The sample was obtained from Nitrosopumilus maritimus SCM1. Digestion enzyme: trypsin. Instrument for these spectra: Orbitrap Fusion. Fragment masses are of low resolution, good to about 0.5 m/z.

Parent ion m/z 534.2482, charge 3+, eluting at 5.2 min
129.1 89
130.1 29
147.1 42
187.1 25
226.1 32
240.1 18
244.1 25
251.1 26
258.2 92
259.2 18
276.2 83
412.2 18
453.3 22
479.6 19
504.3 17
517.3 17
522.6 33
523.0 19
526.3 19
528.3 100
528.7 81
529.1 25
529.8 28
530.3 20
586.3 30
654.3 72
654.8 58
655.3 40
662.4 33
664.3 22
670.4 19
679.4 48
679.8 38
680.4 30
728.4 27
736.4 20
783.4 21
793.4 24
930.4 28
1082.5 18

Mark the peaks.
- y1, 147.1
- y2, 276.2
- y4, 504.3
- y5, 664.3
- y6, 793.4
- y7, 930.4
- y9^2, 586.3
- y11^2, 679.4
- y11^3, 453.3
- y12^2, 736.4
- b2, 244.1
- y1-18, 129.1
- y2-18, 258.2
- y11-18^2, 670.4
- b2-18, 226.1
- b4-18, 412.2
- b5-17, 526.3
- b11-18^2, 654.3
- parent-18^3, 528.3

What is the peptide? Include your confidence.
{"ENGEIKHEC[Carbamidomethyl]LDEK": "99%"}

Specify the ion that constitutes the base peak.
What appears at m/z 528.3 is parent-18^3, namely the whole peptide after loss of water.

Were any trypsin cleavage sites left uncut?
1 skipped, after K6.

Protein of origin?
Uncharacterized protein (Nmar_1403, A9A3N7), residues 89 to 101.

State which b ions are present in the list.
b2.